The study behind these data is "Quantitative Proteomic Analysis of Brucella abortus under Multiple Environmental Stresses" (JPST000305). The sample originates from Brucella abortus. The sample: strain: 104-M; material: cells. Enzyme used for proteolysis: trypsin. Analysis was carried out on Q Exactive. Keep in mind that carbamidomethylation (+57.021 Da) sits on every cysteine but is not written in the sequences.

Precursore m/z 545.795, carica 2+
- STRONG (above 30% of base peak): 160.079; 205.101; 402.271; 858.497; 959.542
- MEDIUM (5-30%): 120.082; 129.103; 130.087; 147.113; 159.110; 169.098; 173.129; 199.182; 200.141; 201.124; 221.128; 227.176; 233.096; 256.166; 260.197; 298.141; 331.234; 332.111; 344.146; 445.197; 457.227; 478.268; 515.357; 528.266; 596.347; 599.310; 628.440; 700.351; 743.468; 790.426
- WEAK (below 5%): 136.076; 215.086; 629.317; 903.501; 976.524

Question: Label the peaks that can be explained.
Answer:
  147.113 y1
  260.197 y2
  331.234 y3
  402.271 y4
  515.357 y5
  628.440 y6
  743.468 y7
  858.497 y8
  959.542 y9
  233.096 b2
  129.103 y1-H2O
  130.087 y1-NH3
  215.086 b2-H2O
  205.101 a2
  199.182 int(II-CO)
  227.176 int(II)
  256.166 int(IAA)
  332.111 int(TDD)
  344.146 int(DDI)
  445.197 int(TDDI)
  457.227 int(DDII)

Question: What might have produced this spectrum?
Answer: MTDDIIAALK
Confidence in the match: 99%

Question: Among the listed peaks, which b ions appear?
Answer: b2.

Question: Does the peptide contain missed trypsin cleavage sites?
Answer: Zero.